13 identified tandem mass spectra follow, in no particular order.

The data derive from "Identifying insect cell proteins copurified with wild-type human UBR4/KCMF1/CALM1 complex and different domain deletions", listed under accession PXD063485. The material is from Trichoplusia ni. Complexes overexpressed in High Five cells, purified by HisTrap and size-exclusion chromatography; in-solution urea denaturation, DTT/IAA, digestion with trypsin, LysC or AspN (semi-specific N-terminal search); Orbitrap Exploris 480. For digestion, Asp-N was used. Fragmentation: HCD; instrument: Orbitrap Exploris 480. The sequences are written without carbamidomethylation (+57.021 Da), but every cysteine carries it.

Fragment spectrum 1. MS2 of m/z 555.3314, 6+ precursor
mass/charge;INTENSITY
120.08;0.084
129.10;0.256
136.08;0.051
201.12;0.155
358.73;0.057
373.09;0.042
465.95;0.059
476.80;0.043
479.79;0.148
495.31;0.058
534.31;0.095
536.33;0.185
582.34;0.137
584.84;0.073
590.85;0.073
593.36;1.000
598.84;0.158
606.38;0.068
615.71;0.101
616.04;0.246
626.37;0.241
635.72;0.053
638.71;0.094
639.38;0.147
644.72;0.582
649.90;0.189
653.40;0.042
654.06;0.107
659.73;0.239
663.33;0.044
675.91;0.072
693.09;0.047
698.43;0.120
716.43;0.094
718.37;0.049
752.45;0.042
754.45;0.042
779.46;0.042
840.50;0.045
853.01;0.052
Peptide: DIKKVKPEEIAVPRLQSPLNILERRKSVA
Certainty: 0.90
What each peak is:
| m/z | ion |
|---|---|
| 201.12 | a2 |
| 358.73 | y6(2+) |
| 465.95 | y12(3+) |
| 479.79 | y8(2+) |
| 495.31 | internal-PRLQ |
| 534.31 | b9(2+) |
| 536.33 | y9(2+) |
| 582.34 | b10-NH3(2+) |
| 584.84 | y10-NH3(2+) |
| 590.85 | b10(2+) |
| 593.36 | y10(2+) |
| 615.71 | b16(3+) |
| 626.37 | b11(2+) |
| 644.72 | b17(3+) |
| 649.90 | y11(2+) |
| 659.73 | y17(3+) |
| 675.91 | b12(2+) |
| 698.43 | y12(2+) |
| 716.43 | y19(3+) |

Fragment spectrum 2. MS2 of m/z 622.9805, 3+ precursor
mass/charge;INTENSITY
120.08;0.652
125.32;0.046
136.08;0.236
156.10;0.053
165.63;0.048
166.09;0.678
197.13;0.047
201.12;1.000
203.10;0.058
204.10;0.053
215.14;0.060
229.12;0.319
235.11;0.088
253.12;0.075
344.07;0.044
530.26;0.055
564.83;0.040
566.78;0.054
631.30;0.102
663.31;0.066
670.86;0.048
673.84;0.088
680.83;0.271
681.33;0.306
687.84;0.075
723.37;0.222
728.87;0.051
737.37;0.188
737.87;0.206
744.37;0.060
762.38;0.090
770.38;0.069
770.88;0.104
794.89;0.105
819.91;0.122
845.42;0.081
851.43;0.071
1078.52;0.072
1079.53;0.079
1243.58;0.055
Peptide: DIVECKRITKDDDIF
Certainty: 0.90
What each peak is:
| m/z | ion |
|---|---|
| 120.08 | imm(F) |
| 166.09 | y1 |
| 197.13 | internal-IT-H2O |
| 201.12 | a2 |
| 215.14 | internal-IT |
| 229.12 | b2 |
| 670.86 | b11-H2O(2+) |
| 737.37 | b12(2+) |
| 737.87 | b12(2+) isotope |
| 770.38 | y12(2+) |
| 770.88 | y12(2+) isotope |
| 794.89 | b13(2+) |
| 819.91 | y13(2+) |
| 851.43 | b14(2+) |

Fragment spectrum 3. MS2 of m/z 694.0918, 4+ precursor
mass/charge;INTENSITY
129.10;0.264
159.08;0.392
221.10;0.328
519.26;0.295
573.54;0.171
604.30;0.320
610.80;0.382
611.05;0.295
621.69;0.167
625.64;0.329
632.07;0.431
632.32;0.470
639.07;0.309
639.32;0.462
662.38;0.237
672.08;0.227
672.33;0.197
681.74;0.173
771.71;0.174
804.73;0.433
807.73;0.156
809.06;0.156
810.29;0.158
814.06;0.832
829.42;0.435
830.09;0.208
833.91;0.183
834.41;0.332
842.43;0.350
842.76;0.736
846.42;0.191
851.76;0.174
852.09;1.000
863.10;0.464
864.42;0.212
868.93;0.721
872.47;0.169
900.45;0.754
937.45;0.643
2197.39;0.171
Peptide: DATSRLNAAHAEMERSSTRLNQIMA
Certainty: 0.90
What each peak is:
| m/z | ion |
|---|---|
| 159.08 | a2 |
| 221.10 | y2 |
| 519.26 | b10(2+) |
| 672.33 | y6-NH3 |
| 814.06 | b22(3+) |
| 829.42 | b8 |
| 851.76 | b23(3+) |
| 863.10 | y23(3+) |
| 868.93 | y15(2+) |
| 872.47 | a9 |
| 900.45 | b9 |
| 937.45 | y16(2+) |

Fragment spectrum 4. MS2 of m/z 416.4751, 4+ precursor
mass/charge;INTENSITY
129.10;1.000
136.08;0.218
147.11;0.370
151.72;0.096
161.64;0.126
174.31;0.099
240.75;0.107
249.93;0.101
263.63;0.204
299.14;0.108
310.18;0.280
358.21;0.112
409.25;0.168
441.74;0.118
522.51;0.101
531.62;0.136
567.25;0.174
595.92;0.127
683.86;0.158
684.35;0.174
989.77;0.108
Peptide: APKAGGDSAKVNSAVYK
Certainty: 0.90
What each peak is:
| m/z | ion |
|---|---|
| 129.10 | y1-H2O |
| 136.08 | imm(Y) |
| 147.11 | y1 |
| 310.18 | y2 |
| 409.25 | y3 |
| 683.86 | y14(2+) |

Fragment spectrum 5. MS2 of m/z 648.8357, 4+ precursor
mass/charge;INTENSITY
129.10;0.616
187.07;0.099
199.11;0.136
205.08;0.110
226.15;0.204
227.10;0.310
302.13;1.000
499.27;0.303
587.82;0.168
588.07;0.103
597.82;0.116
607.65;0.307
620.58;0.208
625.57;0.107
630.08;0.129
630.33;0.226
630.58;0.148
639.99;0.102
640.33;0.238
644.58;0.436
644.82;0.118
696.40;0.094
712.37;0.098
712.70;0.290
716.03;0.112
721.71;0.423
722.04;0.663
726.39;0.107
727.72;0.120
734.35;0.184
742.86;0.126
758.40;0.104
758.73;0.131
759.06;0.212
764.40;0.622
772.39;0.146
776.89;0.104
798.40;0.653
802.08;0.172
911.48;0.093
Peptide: DEWRPAERQTPTKPKDNLKPEG
Certainty: 0.90
What each peak is:
| m/z | ion |
|---|---|
| 187.07 | y2-H2O |
| 199.11 | internal-TP |
| 205.08 | y2 |
| 226.15 | internal-KP |
| 227.10 | internal-PE |
| 302.13 | y3 |
| 499.27 | y9(2+) |
| 587.82 | y20(4+) |
| 588.07 | y20(4+) isotope |
| 607.65 | b15(3+) |
| 640.33 | y6-NH3 |
| 644.58 | prec-NH3(4+) |
| 696.40 | internal-PKDNLK |
| 721.71 | b18(3+) |
| 722.04 | b18(3+) isotope |
| 734.35 | b12(2+) |
| 764.40 | b19(3+) |
| 772.39 | y7 |
| 798.40 | b13(2+) |

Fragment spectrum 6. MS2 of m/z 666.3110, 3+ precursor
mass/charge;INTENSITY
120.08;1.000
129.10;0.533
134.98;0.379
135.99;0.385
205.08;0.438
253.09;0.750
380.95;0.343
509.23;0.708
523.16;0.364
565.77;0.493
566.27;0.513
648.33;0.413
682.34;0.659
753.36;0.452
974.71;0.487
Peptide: DHAEAEARHLVFEADTDA
Certainty: 0.90
What each peak is:
| m/z | ion |
|---|---|
| 120.08 | imm(F) |
| 205.08 | y2 |
| 253.09 | b2 |
| 509.23 | b9(2+) |
| 565.77 | b10(2+) |
| 566.27 | b10(2+) isotope |
| 753.36 | b13(2+) |

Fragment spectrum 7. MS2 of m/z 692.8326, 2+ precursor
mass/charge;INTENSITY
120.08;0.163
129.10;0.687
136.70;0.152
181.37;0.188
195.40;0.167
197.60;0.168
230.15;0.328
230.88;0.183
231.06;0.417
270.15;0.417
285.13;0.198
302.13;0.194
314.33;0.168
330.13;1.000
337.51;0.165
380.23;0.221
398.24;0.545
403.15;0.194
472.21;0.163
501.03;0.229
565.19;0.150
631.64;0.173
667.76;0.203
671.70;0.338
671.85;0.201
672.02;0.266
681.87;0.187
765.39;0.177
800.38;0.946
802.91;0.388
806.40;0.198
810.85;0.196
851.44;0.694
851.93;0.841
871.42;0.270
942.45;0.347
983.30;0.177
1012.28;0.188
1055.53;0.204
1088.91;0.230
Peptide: DDVIAAPATKPDDG
Certainty: 0.90
What each peak is:
| m/z | ion |
|---|---|
| 231.06 | b2 |
| 270.15 | internal-PAT |
| 302.13 | a3 |
| 330.13 | b3 |
| 398.24 | internal-PATK |
| 403.15 | y4 |
| 800.38 | y8 |
| 871.42 | y9 |
| 942.45 | y10 |
| 1055.53 | y11 |

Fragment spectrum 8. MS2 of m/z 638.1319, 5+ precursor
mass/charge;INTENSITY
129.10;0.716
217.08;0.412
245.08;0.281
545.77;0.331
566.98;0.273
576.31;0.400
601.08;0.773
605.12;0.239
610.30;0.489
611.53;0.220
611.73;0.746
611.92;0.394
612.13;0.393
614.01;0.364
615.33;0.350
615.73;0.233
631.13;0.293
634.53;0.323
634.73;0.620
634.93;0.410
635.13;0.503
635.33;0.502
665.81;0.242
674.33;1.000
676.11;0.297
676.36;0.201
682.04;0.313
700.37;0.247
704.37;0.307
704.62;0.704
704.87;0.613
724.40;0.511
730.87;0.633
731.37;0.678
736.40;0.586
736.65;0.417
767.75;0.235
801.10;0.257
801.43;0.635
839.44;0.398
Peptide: DEKNALDTEKKRNAILQEQVSVRCERG
Certainty: 0.90
What each peak is:
| m/z | ion |
|---|---|
| 217.08 | a2 |
| 245.08 | b2 |
| 545.77 | y9(2+) |
| 576.31 | b15(3+) |
| 610.30 | y10(2+) |
| 614.01 | b16(3+) |
| 634.53 | prec-H2O(5+) |
| 634.73 | prec-NH3(5+) |
| 634.93 | prec-NH3(5+) isotope |
| 635.13 | prec-NH3(5+) 2nd isotope |
| 635.33 | prec-NH3(5+) 3rd isotope |
| 665.81 | y11-NH3(2+) |
| 674.33 | y11(2+) |
| 724.40 | y18(3+) |
| 730.87 | y12(2+) |
| 731.37 | y12(2+) isotope |
| 801.10 | y20(3+) |
| 801.43 | y20(3+) isotope |
| 839.44 | y21(3+) |

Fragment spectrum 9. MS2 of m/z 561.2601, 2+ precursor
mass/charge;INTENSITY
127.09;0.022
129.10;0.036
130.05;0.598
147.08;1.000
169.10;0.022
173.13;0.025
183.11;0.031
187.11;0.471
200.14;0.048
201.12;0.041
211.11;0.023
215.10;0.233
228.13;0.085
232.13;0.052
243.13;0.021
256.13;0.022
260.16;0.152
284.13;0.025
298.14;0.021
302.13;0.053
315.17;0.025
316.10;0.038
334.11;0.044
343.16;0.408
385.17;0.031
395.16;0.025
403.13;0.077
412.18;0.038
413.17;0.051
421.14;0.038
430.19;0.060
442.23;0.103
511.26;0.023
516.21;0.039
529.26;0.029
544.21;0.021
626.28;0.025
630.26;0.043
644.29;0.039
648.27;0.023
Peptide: DVQVSDMSLQ
Certainty: 0.99
What each peak is:
| m/z | ion |
|---|---|
| 130.05 | y1-NH3 |
| 147.08 | y1 |
| 173.13 | internal-SL-CO |
| 183.11 | internal-SL-H2O |
| 187.11 | a2 |
| 200.14 | internal-VQ-CO |
| 201.12 | internal-SL |
| 215.10 | b2 |
| 228.13 | internal-VQ |
| 243.13 | y2-NH3 |
| 260.16 | y2 |
| 284.13 | internal-VSD-H2O |
| 302.13 | internal-VSD |
| 315.17 | a3 |
| 316.10 | internal-SDM-H2O |
| 334.11 | internal-SDM |
| 343.16 | b3 |
| 421.14 | internal-SDMS |
| 430.19 | internal-QVSD |
| 442.23 | b4 |
| 511.26 | b5-H2O |
| 529.26 | b5 |
| 626.28 | b6-H2O |
| 644.29 | b6 |

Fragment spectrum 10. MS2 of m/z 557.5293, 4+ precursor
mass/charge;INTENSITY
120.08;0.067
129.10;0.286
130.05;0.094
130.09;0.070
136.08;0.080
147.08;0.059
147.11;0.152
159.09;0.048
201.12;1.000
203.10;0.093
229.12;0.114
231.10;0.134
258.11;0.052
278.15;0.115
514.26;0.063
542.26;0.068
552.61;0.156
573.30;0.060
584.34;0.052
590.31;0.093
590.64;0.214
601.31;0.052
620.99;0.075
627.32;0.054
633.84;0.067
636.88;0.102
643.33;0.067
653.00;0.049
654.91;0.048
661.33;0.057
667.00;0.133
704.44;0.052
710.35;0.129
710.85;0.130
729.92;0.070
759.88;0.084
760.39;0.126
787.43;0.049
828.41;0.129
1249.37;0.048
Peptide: DITELHVPRAGMEVHTYMK
Certainty: 0.90
What each peak is:
| m/z | ion |
|---|---|
| 129.10 | y1-H2O |
| 130.09 | y1-NH3 |
| 136.08 | imm(Y) |
| 147.11 | y1 |
| 201.12 | a2 |
| 203.10 | internal-TE-CO |
| 229.12 | b2 |
| 231.10 | internal-TE |
| 278.15 | y2 |
| 542.26 | y4 |
| 552.61 | y14(3+) |
| 590.31 | y15(3+) |
| 667.00 | y17(3+) |
| 710.35 | y12(2+) |
| 710.85 | y12(2+) isotope |
| 759.88 | y13(2+) |
| 760.39 | y6-H2O |
| 828.41 | y14(2+) |

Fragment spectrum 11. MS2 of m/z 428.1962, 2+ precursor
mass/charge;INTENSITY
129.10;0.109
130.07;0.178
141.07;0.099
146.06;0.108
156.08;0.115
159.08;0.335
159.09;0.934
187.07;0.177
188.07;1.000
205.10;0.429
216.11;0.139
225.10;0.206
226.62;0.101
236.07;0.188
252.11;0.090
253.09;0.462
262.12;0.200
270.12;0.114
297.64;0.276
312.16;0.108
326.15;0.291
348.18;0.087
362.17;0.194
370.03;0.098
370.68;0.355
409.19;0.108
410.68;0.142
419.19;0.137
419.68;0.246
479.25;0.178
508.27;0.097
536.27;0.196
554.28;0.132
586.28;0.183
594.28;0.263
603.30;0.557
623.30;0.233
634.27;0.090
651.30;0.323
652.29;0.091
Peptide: DHRANGW
Certainty: 0.99
What each peak is:
| m/z | ion |
|---|---|
| 159.09 | imm(W) |
| 205.10 | y1 |
| 225.10 | a2 |
| 253.09 | b2 |
| 262.12 | y2 |
| 297.64 | b5(2+) |
| 326.15 | b6(2+) |
| 362.17 | y6-NH3(2+) |
| 370.68 | y6(2+) |
| 409.19 | b3 |
| 419.19 | prec-H2O(2+) |
| 419.68 | prec-NH3(2+) |
| 479.25 | internal-HRAN |
| 586.28 | y5-NH3 |
| 594.28 | b5 |
| 603.30 | y5 |
| 623.30 | a6 |
| 634.27 | b6-NH3 |
| 651.30 | b6 |

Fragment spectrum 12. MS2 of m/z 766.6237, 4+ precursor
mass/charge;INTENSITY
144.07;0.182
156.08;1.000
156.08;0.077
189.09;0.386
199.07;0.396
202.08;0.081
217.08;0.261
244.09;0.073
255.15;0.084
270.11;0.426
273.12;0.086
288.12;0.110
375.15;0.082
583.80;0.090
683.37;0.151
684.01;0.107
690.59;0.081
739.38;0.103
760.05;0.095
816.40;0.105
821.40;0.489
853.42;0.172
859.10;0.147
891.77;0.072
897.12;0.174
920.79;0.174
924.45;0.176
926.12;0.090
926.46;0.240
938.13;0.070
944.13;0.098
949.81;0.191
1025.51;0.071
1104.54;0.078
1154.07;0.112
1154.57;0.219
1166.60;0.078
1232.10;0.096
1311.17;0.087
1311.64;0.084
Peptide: DTASNIGQDLHDKTSDAKNKANELGNAVH
Certainty: 0.90
What each peak is:
| m/z | ion |
|---|---|
| 156.08 | y1 |
| 189.09 | a2 |
| 199.07 | b2-H2O |
| 202.08 | internal-SN |
| 217.08 | b2 |
| 244.09 | internal-QD |
| 255.15 | y2 |
| 270.11 | b3-H2O |
| 273.12 | internal-ASN |
| 288.12 | b3 |
| 375.15 | b4 |
| 583.80 | y11(2+) |
| 683.37 | y13(2+) |
| 739.38 | y7 |
| 821.40 | y23(3+) |
| 853.42 | y8 |
| 859.10 | y24(3+) |
| 897.12 | y25(3+) |
| 924.45 | y9 |
| 926.12 | y26(3+) |
| 926.46 | y26(3+) isotope |
| 949.81 | y27(3+) |
| 1154.07 | b22-H2O(2+) |
| 1154.57 | b22-H2O(2+) isotope |
| 1166.60 | y11 |

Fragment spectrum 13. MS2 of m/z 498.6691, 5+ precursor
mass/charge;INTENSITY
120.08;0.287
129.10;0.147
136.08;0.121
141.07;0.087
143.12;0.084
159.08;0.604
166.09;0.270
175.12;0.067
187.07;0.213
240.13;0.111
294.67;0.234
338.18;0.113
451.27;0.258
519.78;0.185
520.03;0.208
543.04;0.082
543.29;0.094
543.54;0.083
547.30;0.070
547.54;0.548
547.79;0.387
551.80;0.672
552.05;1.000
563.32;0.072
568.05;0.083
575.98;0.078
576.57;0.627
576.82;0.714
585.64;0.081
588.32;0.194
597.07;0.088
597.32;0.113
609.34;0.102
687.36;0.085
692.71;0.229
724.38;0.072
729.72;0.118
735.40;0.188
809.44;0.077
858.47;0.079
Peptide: DAVQELVRANREKASYAHLYR
Certainty: 0.90
What each peak is:
| m/z | ion |
|---|---|
| 136.08 | imm(Y) |
| 159.08 | a2 |
| 175.12 | y1 |
| 187.07 | b2 |
| 294.67 | y4(2+) |
| 338.18 | y2 |
| 451.27 | y3 |
| 588.32 | y4 |
| 692.71 | y17(3+) |
| 735.40 | y18(3+) |